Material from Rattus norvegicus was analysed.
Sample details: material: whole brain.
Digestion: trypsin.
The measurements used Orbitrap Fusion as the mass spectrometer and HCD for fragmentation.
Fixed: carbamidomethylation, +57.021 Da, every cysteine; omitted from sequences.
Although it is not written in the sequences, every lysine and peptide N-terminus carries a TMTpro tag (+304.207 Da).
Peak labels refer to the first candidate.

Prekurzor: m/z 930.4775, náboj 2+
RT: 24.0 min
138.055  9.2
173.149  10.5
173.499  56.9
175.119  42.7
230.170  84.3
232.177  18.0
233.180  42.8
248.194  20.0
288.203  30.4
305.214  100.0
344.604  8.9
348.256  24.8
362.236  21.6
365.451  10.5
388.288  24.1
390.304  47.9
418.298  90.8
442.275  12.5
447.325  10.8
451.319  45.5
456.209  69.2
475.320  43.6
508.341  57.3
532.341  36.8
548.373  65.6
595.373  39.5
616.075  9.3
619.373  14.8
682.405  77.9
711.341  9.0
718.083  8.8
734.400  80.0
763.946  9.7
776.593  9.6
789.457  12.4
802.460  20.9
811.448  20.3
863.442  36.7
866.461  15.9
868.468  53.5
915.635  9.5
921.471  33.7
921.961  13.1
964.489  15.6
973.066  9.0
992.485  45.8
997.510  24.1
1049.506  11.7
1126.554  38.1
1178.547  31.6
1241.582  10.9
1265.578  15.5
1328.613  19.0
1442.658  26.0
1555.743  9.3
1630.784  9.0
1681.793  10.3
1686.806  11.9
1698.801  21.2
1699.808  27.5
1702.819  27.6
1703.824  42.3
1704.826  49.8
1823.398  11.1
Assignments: 305.214 [intact tag], 418.298 [b1], 734.400 [b4], 682.405 [y4], 508.341 [y2], 868.468 [y6], 390.304 [a1], 992.485 [b6], 451.319 [y1], 595.373 [y3], 1126.554 [y8], 532.341 [b2], 863.442 [b5], 921.471 [p-H2O++], 1178.547 [b8], 1442.658 [y11], 997.510 [y7], 811.448 [y5], 1328.613 [y10], 964.489 [a6], 1265.578 [b9], 619.373 [b3], 921.961 [p-NH3++], 1049.506 [b7], 1241.582 [y9]
Putative peptide: LNSDEEGESSGK, 99%
PTMs: only the fixed ones
Calculated monoisotopic mass: 1858.9405 Da
Share of listed intensity explained: 51%
Backbone bonds with an ion: 11 of 11
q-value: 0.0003
Protein's organism: Rattus norvegicus